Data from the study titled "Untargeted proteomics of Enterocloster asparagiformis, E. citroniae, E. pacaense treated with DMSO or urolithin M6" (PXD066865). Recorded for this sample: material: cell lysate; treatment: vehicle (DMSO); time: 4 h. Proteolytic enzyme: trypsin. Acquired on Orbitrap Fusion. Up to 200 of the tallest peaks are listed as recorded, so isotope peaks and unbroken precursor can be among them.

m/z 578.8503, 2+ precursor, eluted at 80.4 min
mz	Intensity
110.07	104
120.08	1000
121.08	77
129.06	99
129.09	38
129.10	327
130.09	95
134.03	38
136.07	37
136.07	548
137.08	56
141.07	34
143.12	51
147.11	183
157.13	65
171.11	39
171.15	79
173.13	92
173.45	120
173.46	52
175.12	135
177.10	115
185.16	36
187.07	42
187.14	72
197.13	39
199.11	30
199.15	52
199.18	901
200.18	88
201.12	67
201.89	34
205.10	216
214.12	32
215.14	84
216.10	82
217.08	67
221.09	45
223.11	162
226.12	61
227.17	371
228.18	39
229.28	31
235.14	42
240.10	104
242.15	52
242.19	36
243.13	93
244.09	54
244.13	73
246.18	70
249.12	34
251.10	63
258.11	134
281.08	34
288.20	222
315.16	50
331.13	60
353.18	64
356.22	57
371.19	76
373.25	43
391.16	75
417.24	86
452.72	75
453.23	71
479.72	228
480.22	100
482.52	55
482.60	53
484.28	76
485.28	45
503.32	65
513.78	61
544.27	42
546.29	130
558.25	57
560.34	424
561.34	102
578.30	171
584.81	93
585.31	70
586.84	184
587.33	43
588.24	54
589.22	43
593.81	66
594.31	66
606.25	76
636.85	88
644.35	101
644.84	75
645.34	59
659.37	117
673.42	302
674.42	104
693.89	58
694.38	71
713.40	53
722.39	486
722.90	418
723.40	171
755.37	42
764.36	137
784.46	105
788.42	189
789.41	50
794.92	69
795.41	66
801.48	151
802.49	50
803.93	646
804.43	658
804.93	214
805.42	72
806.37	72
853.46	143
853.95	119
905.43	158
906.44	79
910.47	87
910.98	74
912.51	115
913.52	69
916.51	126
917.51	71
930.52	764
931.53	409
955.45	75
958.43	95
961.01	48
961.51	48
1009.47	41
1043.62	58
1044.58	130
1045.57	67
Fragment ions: 147.11 -> y1 +K, 246.18 -> y2 +V, 503.32 -> y5 +GTV, 560.34 -> y6 +G, 673.42 -> y7 +L, 801.48 -> y8 +Q, 930.52 -> y9 +E, 1043.62 -> y10 +I, 227.17 -> b2 +LI, 356.22 -> b3 +E, 484.28 -> b4 +Q, 129.10 -> y1-H2O, 130.09 -> y1-NH3, 784.46 -> y8-NH3, 912.51 -> y9-H2O, 694.38 -> b7-NH3, 199.18 -> a2, 216.10 -> int(GGT), 315.16 -> int(GGTV), 353.18 -> int(IEQ-H2O), 371.19 -> int(IEQ), 200.18 -> a2 iso1, 228.18 -> b2 iso1, 485.28 -> b4 iso1, 561.34 -> y6 iso1, 674.42 -> y7 iso1, 802.49 -> y8 iso1, 913.52 -> y9-H2O iso1, 931.53 -> y9 iso1
Match: LIEQLGGTVVK (99%)
Elemental formula: C52H93N13O16 | Calculated mass: 1155.6863 Da | Mass error: -0.2 ppm | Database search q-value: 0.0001 | Protein: Adenine phosphoribosyltransferase (apt, C0CUW1) | Measured neutral mass: 1155.686 Da
Probable second peptide in the scan: FGADTNVYGVDKQKEIEEIR, charge 4, m/z 578.54; its peaks: 175.12 -> y1, 205.10 -> b2, 288.20 -> y2, 391.16 -> b4, 417.24 -> y3, 546.29 -> y4, 606.25 -> b6, 659.37 -> y5, 788.42 -> y6, 916.51 -> y7